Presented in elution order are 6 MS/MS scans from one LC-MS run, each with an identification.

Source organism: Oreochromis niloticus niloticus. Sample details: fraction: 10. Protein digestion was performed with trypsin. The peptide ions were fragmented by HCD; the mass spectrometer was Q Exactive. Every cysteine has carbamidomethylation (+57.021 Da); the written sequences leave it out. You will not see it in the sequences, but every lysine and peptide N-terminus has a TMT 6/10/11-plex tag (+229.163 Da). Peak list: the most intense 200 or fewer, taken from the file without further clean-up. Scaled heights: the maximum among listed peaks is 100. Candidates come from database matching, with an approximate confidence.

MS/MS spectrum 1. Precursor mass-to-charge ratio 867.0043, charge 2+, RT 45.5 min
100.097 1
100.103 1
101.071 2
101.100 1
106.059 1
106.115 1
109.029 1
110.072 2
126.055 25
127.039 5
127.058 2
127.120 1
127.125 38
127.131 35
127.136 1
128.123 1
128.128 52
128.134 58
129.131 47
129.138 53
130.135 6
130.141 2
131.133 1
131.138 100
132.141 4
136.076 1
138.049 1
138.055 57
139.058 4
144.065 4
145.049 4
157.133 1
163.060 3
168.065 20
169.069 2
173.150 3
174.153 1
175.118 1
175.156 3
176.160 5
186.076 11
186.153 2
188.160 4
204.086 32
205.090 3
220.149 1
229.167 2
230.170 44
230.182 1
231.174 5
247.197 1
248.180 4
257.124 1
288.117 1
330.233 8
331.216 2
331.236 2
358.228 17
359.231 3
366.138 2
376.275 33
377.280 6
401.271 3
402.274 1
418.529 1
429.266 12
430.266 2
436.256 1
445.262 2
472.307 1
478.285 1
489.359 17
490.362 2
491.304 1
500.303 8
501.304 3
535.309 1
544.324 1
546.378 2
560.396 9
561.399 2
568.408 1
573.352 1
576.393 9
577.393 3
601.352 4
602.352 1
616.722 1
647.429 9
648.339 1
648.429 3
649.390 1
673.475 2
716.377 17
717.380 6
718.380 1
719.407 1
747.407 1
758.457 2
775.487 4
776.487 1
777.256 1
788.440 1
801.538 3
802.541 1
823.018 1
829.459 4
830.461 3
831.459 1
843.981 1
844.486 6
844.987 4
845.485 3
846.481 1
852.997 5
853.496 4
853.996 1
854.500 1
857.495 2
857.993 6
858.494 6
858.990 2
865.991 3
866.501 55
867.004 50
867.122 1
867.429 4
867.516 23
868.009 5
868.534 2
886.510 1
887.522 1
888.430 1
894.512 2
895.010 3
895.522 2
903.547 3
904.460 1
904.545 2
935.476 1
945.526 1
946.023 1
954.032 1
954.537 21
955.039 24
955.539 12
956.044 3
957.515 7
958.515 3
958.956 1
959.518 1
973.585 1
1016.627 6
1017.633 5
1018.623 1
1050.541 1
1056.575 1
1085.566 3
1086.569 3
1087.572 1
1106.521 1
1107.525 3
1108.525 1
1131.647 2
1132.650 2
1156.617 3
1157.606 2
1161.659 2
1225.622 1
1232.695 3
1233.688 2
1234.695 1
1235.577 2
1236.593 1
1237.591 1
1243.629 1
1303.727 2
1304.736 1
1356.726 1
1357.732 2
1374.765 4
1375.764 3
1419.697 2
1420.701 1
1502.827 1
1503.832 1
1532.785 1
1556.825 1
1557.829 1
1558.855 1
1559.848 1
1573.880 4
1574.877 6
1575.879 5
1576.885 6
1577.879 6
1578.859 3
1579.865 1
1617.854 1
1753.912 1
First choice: QAATDLQQASLK selected as M+1
Certainty: very high
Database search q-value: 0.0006 | Source protein: Stress-70 protein, mitochondrial (HSPA9, I3J8F4) | Location: 635-646
Fragment matches: 101.071 [imm. Q] | 127.120 [reporter] | 127.125 [reporter] | 127.131 [reporter] | 127.136 [reporter] | 128.123 [reporter] | 128.128 [reporter] | 128.134 [reporter] | 129.131 [reporter] | 129.138 [reporter] | 130.135 [reporter] | 130.141 [reporter] | 131.133 [reporter] | 131.138 [reporter] | 132.141 [reporter isotope] | 230.170 [tag ion] | 231.174 [tag ion isotope] | 288.117 [internal ATD] | 330.233 [a1] | 331.236 [a1 isotope] | 358.228 [b1] | 359.231 [b1 isotope] | 376.275 [y1] | 377.280 [y1 isotope] | 401.271 [a2] | 402.274 [a2 isotope] | 429.266 [b2] | 430.266 [b2 isotope] | 472.307 [a3] | 489.359 [y2] | 490.362 [y2 isotope] | 500.303 [b3] | 501.304 [b3 isotope] | 573.352 [a4] | 576.393 [y3] | 577.393 [y3 isotope] | 601.352 [b4] | 602.352 [b4 isotope] | 647.429 [y4] | 648.429 [y4 isotope] | 716.377 [b5] | 717.380 [b5 isotope] | 718.380 [b5 2nd isotope] | 758.457 [y5-NH3] | 775.487 [y5] | 776.487 [y5 isotope] | 829.459 [b6] | 830.461 [b6 isotope] | 831.459 [b6 2nd isotope] | 857.495 [p-H2O++] | 857.993 [p-NH3++] | 858.494 [p-NH3++ isotope] | 858.990 [p-NH3++ 2nd isotope] | 866.501 [p++] | 867.004 [p++ isotope] | 886.510 [y6-NH3] | 887.522 [y6-NH3 isotope] | 903.547 [y6] | 904.545 [y6 isotope] | 957.515 [b7] | 958.515 [b7 isotope] | 959.518 [b7 2nd isotope] | 1016.627 [y7] | 1017.633 [y7 isotope] | 1085.566 [b8] | 1086.569 [b8 isotope] | 1087.572 [b8 2nd isotope] | 1131.647 [y8] | 1132.650 [y8 isotope] | 1156.617 [b9] | 1225.622 [b10-H2O] | 1232.695 [y9] | 1243.629 [b10] | 1303.727 [y10] | 1304.736 [y10 isotope] | 1356.726 [b11] | 1357.732 [y11-NH3] | 1374.765 [y11] | 1375.764 [y11 isotope]

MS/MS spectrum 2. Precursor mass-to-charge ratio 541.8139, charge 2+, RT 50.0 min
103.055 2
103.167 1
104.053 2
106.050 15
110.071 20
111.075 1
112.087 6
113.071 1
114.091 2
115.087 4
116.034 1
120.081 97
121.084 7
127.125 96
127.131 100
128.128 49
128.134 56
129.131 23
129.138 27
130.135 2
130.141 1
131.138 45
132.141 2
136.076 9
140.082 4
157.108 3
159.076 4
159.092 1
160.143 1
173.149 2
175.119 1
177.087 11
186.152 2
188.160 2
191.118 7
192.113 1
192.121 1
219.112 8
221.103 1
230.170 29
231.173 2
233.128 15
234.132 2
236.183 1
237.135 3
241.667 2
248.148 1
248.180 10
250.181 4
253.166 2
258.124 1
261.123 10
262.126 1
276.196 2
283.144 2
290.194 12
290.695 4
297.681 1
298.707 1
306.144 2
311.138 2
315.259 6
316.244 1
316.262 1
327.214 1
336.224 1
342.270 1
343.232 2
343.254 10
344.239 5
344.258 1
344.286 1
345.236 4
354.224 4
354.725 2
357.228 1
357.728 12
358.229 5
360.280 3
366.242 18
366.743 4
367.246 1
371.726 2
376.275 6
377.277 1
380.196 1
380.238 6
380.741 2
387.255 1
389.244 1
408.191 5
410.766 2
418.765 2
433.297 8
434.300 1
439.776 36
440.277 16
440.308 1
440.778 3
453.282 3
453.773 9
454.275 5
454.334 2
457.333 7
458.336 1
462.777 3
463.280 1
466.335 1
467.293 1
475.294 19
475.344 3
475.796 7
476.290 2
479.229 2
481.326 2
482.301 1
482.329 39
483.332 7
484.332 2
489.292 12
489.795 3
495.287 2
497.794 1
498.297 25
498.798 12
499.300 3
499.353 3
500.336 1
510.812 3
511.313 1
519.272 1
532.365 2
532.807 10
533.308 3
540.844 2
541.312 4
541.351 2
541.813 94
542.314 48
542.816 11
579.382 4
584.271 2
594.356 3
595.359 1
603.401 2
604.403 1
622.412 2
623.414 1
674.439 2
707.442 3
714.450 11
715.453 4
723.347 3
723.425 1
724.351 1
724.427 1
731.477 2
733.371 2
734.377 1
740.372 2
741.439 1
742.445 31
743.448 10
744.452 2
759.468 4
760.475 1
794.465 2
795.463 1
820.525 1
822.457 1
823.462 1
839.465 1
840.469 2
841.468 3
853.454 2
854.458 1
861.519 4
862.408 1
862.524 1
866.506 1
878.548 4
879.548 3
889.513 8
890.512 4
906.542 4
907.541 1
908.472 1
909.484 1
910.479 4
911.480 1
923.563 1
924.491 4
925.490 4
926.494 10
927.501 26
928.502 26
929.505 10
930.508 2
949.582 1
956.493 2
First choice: IRPYFAS
Certainty: high
Mass error: +0.9 ppm | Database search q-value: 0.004 | Source protein: Fibrinogen beta chain (fgb, I3K9D6) | Location: 505-511
Fragment matches: 106.050 [y1] | 112.087 [imm. R-NH3] | 120.081 [imm. F] | 121.084 [imm. F isotope] | 127.125 [reporter] | 127.131 [reporter] | 128.128 [reporter] | 128.134 [reporter] | 129.131 [reporter] | 129.138 [reporter] | 130.135 [reporter] | 130.141 [reporter] | 131.138 [reporter] | 132.141 [reporter isotope] | 136.076 [imm. Y] | 159.076 [y2-H2O] | 177.087 [y2] | 191.118 [internal FA-CO] | 192.121 [internal FA-CO isotope] | 219.112 [internal FA] | 230.170 [tag ion] | 231.173 [tag ion isotope] | 233.128 [internal PY-CO] | 234.132 [internal PY-CO isotope] | 261.123 [internal PY] | 262.126 [internal PY isotope] | 283.144 [internal YF-CO] | 306.144 [y3-H2O] | 311.138 [internal YF] | 315.259 [a1] | 316.262 [a1 isotope] | 343.254 [b1] | 344.258 [b1 isotope] | 371.726 [b4-NH3++] | 380.238 [b4++] | 380.741 [b4++ isotope] | 408.191 [internal PYF] | 453.773 [b5++] | 454.275 [b5++ isotope] | 479.229 [internal PYFA] | 482.329 [b2-NH3] | 483.332 [b2-NH3 isotope] | 484.332 [b2-NH3 2nd isotope] | 489.292 [b6++] | 489.795 [b6++ isotope] | 499.353 [b2] | 532.807 [p-H2O++] | 533.308 [p-H2O++ isotope] | 541.813 [p++] | 542.314 [p++ isotope] | 542.816 [p++ 2nd isotope] | 579.382 [b3-NH3] | 584.271 [y5] | 723.347 [y6-NH3] | 724.351 [y6-NH3 isotope] | 731.477 [a4] | 740.372 [y6] | 742.445 [b4-NH3] | 743.448 [b4-NH3 isotope] | 744.452 [b4-NH3 2nd isotope] | 759.468 [b4] | 760.475 [b4 isotope] | 878.548 [a5] | 879.548 [a5 isotope] | 889.513 [b5-NH3] | 890.512 [b5-NH3 isotope] | 906.542 [b5] | 907.541 [b5 isotope]

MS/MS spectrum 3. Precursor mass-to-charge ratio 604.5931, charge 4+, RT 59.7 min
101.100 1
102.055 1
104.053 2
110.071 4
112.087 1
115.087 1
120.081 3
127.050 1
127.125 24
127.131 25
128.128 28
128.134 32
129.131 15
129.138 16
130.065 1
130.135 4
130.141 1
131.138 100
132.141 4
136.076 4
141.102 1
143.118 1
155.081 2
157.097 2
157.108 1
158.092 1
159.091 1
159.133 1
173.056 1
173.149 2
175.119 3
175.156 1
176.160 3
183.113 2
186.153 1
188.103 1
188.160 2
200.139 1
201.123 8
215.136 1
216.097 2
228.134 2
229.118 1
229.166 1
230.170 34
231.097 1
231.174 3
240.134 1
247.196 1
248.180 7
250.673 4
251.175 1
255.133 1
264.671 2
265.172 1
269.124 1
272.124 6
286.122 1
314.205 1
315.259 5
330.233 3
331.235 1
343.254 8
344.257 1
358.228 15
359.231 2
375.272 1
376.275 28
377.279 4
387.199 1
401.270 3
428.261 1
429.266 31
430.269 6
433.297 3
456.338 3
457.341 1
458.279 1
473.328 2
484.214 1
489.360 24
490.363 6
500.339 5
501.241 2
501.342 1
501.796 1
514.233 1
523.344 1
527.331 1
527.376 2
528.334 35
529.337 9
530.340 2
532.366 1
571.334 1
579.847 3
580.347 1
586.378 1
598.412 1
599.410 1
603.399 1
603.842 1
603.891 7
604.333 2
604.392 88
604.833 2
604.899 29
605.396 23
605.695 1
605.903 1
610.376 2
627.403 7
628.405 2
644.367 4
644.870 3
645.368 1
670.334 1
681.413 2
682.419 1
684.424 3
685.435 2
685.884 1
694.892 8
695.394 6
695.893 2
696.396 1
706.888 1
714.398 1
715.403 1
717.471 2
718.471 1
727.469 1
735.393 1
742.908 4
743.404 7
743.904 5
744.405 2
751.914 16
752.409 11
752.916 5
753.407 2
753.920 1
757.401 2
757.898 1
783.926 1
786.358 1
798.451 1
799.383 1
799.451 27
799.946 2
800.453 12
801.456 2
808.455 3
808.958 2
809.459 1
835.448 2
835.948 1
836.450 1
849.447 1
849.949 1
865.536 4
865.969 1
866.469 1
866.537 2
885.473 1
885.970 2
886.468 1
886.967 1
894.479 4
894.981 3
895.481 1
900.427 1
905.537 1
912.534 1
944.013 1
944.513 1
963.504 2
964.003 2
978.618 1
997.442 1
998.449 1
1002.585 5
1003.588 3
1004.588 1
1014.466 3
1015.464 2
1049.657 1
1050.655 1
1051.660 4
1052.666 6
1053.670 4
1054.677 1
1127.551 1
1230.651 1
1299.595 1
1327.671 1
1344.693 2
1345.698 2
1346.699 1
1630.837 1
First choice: QAVVGDINTERPGMLDLK selected as M+1
Certainty: very high
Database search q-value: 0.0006 | Source protein: Acyl-CoA binding domain containing 7 (ACBD7, A0A669B8N9) | Location: 35-52
Fragment matches: 102.055 [imm. E] | 104.053 [imm. M] | 112.087 [imm. R-NH3] | 127.125 [reporter] | 127.131 [reporter] | 128.128 [reporter] | 128.134 [reporter] | 129.131 [reporter] | 129.138 [reporter] | 130.135 [reporter] | 130.141 [reporter] | 131.138 [reporter] | 132.141 [reporter isotope] | 155.081 [internal PG] | 157.097 [internal VG] | 173.056 [internal GD] | 188.103 [internal NT-CO] | 200.139 [internal IN-CO] | 201.123 [internal DI-CO] | 216.097 [internal NT] | 228.134 [internal IN] | 229.118 [internal DI] | 230.170 [tag ion] | 231.097 [internal TE] | 231.174 [tag ion isotope] | 272.124 [internal VGD] | 286.122 [internal PGM] | 330.233 [a1] | 331.235 [a1 isotope] | 358.228 [b1] | 359.231 [b1 isotope] | 376.275 [y1] | 377.279 [y1 isotope] | 387.199 [internal TER] | 401.270 [a2] | 429.266 [b2] | 430.269 [b2 isotope] | 489.360 [y2] | 490.363 [y2 isotope] | 500.339 [a3] | 501.241 [internal NTER] | 501.342 [a3 isotope] | 501.796 [y7++] | 514.233 [internal PGMLD] | 528.334 [b3] | 529.337 [b3 isotope] | 530.340 [b3 2nd isotope] | 571.334 [y8-NH3++] | 579.847 [y8++] | 580.347 [y8++ isotope] | 586.378 [y3-H2O] | 599.410 [a4] | 610.376 [b4-NH3] | 627.403 [b4] | 628.405 [b4 isotope] | 644.367 [y9++] | 644.870 [y9++ isotope] | 645.368 [y9++ 2nd isotope] | 684.424 [b5] | 685.884 [y10-H2O++] | 694.892 [y10++] | 695.394 [y10++ isotope] | 695.893 [y10++ 2nd isotope] | 696.396 [y10++ 3rd isotope] | 706.888 [b11++] | 717.471 [y4] | 718.471 [y4 isotope] | 742.908 [y11-H2O++] | 743.404 [y11-NH3++] | 743.904 [y11-NH3++ isotope] | 744.405 [y11-NH3++ 2nd isotope] | 751.914 [y11++] | 752.409 [y11++ isotope] | 752.916 [y11++ 2nd isotope] | 783.926 [b13++] | 799.451 [b6] | 800.453 [b6 isotope] | 801.456 [b6 2nd isotope] | 808.455 [y12++] | 808.958 [y12++ isotope] | 809.459 [y12++ 2nd isotope] | 849.447 [b14++] | 849.949 [b14++ isotope] | 865.969 [y13++] | 866.469 [y13++ isotope] | 885.473 [y14-H2O++] | 885.970 [y14-NH3++] | 886.468 [y14-NH3++ isotope] | 886.967 [y14-NH3++ 2nd isotope] | 894.479 [y14++] | 894.981 [y14++ isotope] | 895.481 [y14++ 2nd isotope] | 905.537 [y6] | 912.534 [b7] | 944.013 [y15++] | 944.513 [y15++ isotope] | 963.504 [b16++] | 964.003 [b16++ isotope] | 1002.585 [y7] | 1003.588 [y7 isotope] | 1004.588 [y7 2nd isotope]

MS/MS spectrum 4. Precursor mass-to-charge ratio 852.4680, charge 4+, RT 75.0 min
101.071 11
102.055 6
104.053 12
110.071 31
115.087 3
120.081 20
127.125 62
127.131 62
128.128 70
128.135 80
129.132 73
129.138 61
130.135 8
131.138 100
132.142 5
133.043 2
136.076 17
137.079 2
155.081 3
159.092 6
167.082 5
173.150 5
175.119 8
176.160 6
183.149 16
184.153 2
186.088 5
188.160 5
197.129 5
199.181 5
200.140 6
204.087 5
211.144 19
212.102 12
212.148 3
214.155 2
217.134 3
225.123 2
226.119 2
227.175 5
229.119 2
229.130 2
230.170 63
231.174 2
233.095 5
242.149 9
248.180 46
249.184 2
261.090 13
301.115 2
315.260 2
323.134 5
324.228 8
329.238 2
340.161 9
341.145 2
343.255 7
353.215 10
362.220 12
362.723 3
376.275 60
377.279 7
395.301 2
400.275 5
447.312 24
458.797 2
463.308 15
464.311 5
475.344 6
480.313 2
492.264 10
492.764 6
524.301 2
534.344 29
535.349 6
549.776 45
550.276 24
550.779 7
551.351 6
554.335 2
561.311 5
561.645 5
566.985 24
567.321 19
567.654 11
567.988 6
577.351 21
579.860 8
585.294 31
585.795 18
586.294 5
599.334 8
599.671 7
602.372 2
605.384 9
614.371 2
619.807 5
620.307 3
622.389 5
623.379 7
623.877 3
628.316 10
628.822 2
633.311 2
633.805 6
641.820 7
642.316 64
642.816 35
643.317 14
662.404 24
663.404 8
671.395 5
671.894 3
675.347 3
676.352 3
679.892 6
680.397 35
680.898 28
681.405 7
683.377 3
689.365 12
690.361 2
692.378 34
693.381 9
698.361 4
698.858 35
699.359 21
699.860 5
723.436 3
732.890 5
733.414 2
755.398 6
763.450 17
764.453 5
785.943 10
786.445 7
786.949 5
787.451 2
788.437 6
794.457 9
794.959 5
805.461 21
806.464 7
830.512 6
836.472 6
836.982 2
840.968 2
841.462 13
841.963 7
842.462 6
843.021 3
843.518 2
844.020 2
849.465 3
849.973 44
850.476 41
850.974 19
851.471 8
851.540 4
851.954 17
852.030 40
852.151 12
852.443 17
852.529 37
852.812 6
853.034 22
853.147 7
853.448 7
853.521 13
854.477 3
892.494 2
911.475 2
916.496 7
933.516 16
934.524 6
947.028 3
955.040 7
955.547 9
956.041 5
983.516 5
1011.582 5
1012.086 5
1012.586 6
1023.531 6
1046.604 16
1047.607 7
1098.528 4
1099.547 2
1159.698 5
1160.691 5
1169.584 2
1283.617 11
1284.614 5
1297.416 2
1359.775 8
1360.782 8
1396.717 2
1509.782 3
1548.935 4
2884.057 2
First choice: TKEVIESNPNQPLLVMEMETGASAK selected as M+3
Certainty: very high
Source protein: Alanine--tRNA ligase (AARS1, A0A669C6C7) | Location: 853-877
Fragment matches: 101.071 [imm. Q] | 102.055 [imm. E] | 104.053 [imm. M] | 127.125 [reporter] | 127.131 [reporter] | 128.128 [reporter] | 128.135 [reporter] | 129.132 [reporter] | 129.138 [reporter] | 130.135 [reporter] | 131.138 [reporter] | 132.142 [reporter isotope] | 230.170 [tag ion] | 231.174 [tag ion isotope] | 324.228 [internal PLL] | 340.161 [internal PNQ] | 376.275 [y1] | 377.279 [y1 isotope] | 447.312 [y2] | 458.797 [b4++] | 534.344 [y3] | 535.349 [y3 isotope] | 554.335 [internal PLLVM] | 579.860 [b6++] | 605.384 [y4] | 614.371 [b7-H2O++] | 623.379 [b7++] | 623.877 [b7++ isotope] | 633.311 [y10-H2O++] | 633.805 [y10-NH3++] | 642.316 [y10++] | 642.816 [y10++ isotope] | 643.317 [y10++ 2nd isotope] | 662.404 [y5] | 663.404 [y5 isotope] | 671.395 [b8-H2O++] | 671.894 [b8-H2O++ isotope] | 680.397 [b8++] | 680.898 [b8++ isotope] | 681.405 [b8++ 2nd isotope] | 683.377 [internal PLLVME] | 763.450 [y6] | 764.453 [y6 isotope] | 785.943 [b10++] | 786.445 [b10++ isotope] | 786.949 [b10++ 2nd isotope] | 787.451 [b10++ 3rd isotope] | 840.968 [b11-H2O++] | 841.462 [b11-NH3++] | 841.963 [b11-NH3++ isotope] | 842.462 [b11-NH3++ 2nd isotope] | 849.973 [b11++] | 850.476 [b11++ isotope] | 850.974 [b11++ 2nd isotope] | 851.471 [b11++ 3rd isotope] | 892.494 [y7] | 955.040 [b13++] | 955.547 [b13++ isotope] | 956.041 [b13++ 2nd isotope] | 1011.582 [b14++] | 1012.086 [b14++ isotope] | 1012.586 [b14++ 2nd isotope] | 1023.531 [y8] | 1283.617 [y10] | 1284.614 [y10 isotope] | 1359.775 [b8] | 1360.782 [b8 isotope]

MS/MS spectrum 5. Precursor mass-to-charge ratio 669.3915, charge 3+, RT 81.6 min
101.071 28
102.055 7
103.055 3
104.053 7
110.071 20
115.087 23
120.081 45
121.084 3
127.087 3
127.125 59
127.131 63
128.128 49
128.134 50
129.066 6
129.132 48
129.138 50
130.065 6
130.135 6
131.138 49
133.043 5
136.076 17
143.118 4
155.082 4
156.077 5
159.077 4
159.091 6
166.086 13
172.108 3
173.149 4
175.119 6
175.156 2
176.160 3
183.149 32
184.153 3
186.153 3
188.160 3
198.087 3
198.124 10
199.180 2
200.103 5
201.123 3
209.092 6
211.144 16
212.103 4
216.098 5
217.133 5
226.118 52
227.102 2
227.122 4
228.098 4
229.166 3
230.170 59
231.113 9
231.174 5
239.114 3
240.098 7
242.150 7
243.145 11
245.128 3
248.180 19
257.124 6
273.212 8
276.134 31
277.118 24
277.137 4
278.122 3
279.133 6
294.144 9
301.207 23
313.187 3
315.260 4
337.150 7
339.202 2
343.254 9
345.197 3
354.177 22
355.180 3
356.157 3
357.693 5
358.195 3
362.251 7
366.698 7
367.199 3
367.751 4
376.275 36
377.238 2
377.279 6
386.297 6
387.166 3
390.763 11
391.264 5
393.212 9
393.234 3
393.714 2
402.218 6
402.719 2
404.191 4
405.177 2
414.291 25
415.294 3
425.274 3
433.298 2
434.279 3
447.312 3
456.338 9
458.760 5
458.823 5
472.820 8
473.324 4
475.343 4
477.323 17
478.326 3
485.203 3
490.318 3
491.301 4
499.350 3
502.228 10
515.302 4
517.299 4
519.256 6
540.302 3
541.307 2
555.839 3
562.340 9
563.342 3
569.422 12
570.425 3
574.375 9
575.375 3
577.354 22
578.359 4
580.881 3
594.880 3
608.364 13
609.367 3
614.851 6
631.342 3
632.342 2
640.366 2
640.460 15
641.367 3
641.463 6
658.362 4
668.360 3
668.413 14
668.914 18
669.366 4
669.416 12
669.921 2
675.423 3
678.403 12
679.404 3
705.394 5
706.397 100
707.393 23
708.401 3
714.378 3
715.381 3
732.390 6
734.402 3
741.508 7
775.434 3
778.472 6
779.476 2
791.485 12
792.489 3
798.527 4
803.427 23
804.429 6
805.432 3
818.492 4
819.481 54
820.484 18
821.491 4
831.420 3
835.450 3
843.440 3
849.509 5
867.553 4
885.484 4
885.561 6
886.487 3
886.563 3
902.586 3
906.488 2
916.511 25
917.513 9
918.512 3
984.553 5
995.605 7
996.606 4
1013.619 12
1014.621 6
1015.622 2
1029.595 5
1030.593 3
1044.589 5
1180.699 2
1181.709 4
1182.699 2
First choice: MGVNTALIQAAVMTK
Certainty: high
Mass error: +2.8 ppm | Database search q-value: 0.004 | Source protein: Uncharacterized protein (LOC100534459, I3JKA2) | Location: 838-852
Fragment matches: 101.071 [imm. Q] | 104.053 [imm. M] | 127.125 [reporter] | 127.131 [reporter] | 128.128 [reporter] | 128.134 [reporter] | 129.132 [reporter] | 129.138 [reporter] | 130.135 [reporter] | 131.138 [reporter] | 230.170 [tag ion] | 231.174 [tag ion isotope] | 376.275 [y1] | 377.279 [y1 isotope] | 477.323 [y2] | 478.326 [y2 isotope] | 517.299 [b3] | 608.364 [y3] | 609.367 [y3 isotope] | 631.342 [b4] | 632.342 [b4 isotope] | 714.378 [b5-H2O] | 732.390 [b5] | 775.434 [a6] | 778.472 [y5] | 779.476 [y5 isotope] | 803.427 [b6] | 804.429 [b6 isotope] | 805.432 [b6 2nd isotope] | 849.509 [y6] | 916.511 [b7] | 917.513 [b7 isotope] | 918.512 [b7 2nd isotope] | 1029.595 [b8] | 1030.593 [b8 isotope]

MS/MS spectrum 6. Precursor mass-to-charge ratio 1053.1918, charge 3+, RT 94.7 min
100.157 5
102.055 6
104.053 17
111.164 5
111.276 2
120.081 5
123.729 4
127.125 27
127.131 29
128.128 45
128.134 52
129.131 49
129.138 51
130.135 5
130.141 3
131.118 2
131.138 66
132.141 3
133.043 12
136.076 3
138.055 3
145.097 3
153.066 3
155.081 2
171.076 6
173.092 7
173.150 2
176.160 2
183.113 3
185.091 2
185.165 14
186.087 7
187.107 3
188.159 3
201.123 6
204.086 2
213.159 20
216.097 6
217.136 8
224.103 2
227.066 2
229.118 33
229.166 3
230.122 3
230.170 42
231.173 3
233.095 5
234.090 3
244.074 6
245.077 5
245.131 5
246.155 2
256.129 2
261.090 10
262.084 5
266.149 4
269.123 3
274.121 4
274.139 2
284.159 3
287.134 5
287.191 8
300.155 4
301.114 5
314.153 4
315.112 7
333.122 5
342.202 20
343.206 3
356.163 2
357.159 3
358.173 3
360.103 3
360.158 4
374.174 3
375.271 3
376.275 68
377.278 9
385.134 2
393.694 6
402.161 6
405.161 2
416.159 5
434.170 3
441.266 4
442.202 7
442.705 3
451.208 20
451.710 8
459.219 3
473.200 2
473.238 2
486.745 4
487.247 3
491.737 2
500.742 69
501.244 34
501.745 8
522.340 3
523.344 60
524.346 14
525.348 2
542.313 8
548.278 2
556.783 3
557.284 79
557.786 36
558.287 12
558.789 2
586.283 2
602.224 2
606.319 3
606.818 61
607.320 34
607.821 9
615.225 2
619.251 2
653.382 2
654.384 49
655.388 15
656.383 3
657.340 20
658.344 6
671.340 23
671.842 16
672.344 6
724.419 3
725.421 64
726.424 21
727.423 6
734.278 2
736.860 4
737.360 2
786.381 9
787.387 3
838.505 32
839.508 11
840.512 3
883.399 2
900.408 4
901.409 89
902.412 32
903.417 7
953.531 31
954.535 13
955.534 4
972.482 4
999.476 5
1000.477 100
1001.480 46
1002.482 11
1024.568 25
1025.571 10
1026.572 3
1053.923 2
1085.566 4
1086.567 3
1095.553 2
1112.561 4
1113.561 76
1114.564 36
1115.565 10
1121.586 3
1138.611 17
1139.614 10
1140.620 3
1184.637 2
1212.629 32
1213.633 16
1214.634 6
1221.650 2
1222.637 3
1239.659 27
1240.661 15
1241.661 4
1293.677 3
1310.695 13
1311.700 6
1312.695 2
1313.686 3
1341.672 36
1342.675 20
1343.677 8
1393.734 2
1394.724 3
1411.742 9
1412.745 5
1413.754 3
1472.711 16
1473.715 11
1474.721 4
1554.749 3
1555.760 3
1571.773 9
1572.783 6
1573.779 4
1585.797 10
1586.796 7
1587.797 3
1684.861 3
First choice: GPGTDEDVLVEMLCTATNADIAMFK selected as M+1
Certainty: very high
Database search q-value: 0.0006 | Source protein: Annexin (anxa13, A0A669D3E7) | Location: 101-125
Fragment matches: 102.055 [imm. E] | 104.053 [imm. M] | 120.081 [imm. F] | 127.125 [reporter] | 127.131 [reporter] | 128.128 [reporter] | 128.134 [reporter] | 129.131 [reporter] | 129.138 [reporter] | 130.135 [reporter] | 130.141 [reporter] | 131.138 [reporter] | 132.141 [reporter isotope] | 133.043 [imm. C(cam)] | 145.097 [internal TA-CO] | 155.081 [internal PG] | 173.092 [internal TA] | 185.165 [internal VL-CO] | 186.087 [internal NA] | 201.123 [internal VE-CO] | 213.159 [internal VL] | 216.097 [internal TN] | 217.136 [internal ML-CO] | 227.066 [internal DE-H2O] | 229.118 [internal VE] | 230.122 [internal VE isotope] | 230.170 [tag ion] | 231.173 [tag ion isotope] | 233.095 [internal EM-CO] | 234.090 [internal CT-CO] | 244.074 [internal CT-H2O] | 245.077 [internal DE] | 245.131 [internal ML] | 256.129 [internal PGT] | 261.090 [internal EM] | 262.084 [internal CT] | 269.123 [internal ATN-H2O] | 274.121 [internal LC] | 274.139 [internal TAT] | 287.134 [internal ATN] | 287.191 [b1] | 300.155 [internal ADI] | 301.114 [internal NAD] | 315.112 [internal CTA-H2O] | 333.122 [internal CTA] | 342.202 [internal LVE] | 343.206 [internal LVE isotope] | 356.163 [internal EML-H2O] | 358.173 [internal ATNA] | 360.103 [internal DED] | 360.158 [internal VEM] | 374.174 [internal EML] | 376.275 [y1] | 377.278 [y1 isotope] | 402.161 [internal TNAD] | 405.161 [internal MLC] | 434.170 [internal CTAT] | 441.266 [b3] | 523.344 [y2] | 524.346 [y2 isotope] | 525.348 [y2 2nd isotope] | 542.313 [b4] | 615.225 [internal PGTDED] | 654.384 [y3] | 655.388 [y3 isotope] | 657.340 [b5] | 658.344 [b5 isotope] | 725.421 [y4] | 726.424 [y4 isotope] | 727.423 [y4 2nd isotope] | 786.381 [b6] | 787.387 [b6 isotope] | 838.505 [y5] | 839.508 [y5 isotope] | 840.512 [y5 2nd isotope] | 883.399 [b7-H2O] | 901.409 [b7] | 902.412 [b7 isotope] | 903.417 [b7 2nd isotope] | 953.531 [y6] | 954.535 [y6 isotope] | 955.534 [y6 2nd isotope] | 972.482 [a8] | 1000.477 [b8] | 1001.480 [b8 isotope] | 1002.482 [b8 2nd isotope] | 1024.568 [y7] | 1025.571 [y7 isotope] | 1026.572 [y7 2nd isotope] | 1085.566 [a9] | 1086.567 [a9 isotope] | 1095.553 [b9-H2O] | 1113.561 [b9] | 1114.564 [b9 isotope] | 1115.565 [b9 2nd isotope] | 1121.586 [y8-NH3] | 1138.611 [y8] | 1139.614 [y8 isotope] | 1140.620 [y8 2nd isotope] | 1184.637 [a10] | 1212.629 [b10] | 1213.633 [b10 isotope] | 1214.634 [b10 2nd isotope] | 1221.650 [y9-H2O] | 1222.637 [y9-NH3] | 1239.659 [y9] | 1240.661 [y9 isotope] | 1241.661 [y9 2nd isotope] | 1293.677 [y10-NH3] | 1310.695 [y10] | 1311.700 [y10 isotope] | 1312.695 [y10 2nd isotope] | 1341.672 [b11] | 1342.675 [b11 isotope] | 1343.677 [b11 2nd isotope] | 1393.734 [y11-H2O] | 1394.724 [y11-NH3] | 1411.742 [y11] | 1412.745 [y11 isotope] | 1413.754 [y11 2nd isotope] | 1472.711 [b12] | 1473.715 [b12 isotope] | 1474.721 [b12 2nd isotope] | 1554.749 [y12-NH3] | 1555.760 [y12-NH3 isotope] | 1571.773 [y12] | 1572.783 [y12 isotope] | 1573.779 [y12 2nd isotope] | 1585.797 [b13] | 1586.796 [b13 isotope] | 1587.797 [b13 2nd isotope] | 1684.861 [y13]